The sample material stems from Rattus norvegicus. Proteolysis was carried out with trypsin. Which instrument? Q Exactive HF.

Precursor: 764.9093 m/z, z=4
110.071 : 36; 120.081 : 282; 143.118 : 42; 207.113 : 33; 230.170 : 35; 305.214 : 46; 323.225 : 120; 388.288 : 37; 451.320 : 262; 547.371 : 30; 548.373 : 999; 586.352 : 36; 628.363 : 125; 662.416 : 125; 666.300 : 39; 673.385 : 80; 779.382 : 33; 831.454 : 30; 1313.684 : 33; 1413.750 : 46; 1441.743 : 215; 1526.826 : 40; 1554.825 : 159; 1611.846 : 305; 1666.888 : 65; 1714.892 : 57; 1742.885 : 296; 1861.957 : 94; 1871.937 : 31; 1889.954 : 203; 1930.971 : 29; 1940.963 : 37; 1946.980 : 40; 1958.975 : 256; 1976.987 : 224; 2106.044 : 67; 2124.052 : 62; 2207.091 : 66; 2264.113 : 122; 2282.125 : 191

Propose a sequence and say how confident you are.
[TMTpro]-PGTWSHITEQIGMFSFTGLNPK[TMTpro]
How sure: secure, 99%
Next best: -

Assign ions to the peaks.
y2: 548.373
b12: 1611.846
b13: 1742.885
imm F: 120.081
y1: 451.320
b15-H2O: 1958.975
b15: 1976.987
b10: 1441.743
b14: 1889.954
b18: 2282.125
b11: 1554.825
y3: 662.416
b18-H2O: 2264.113
a14: 1861.957
b16-H2O: 2106.044
b17-H2O: 2207.091
b16: 2124.052
a13: 1714.892
a10: 1413.750
tag ion: 305.214
a11: 1526.826
imm H: 110.071
b9: 1313.684
b14-H2O: 1871.937

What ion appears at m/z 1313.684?
Peak at m/z 1313.684, assigned b9: the first 9 residues (PGTWSHITE), charge 1+.

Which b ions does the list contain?
b9, b10, b11, b12, b13, b14, b15, b16 and b18.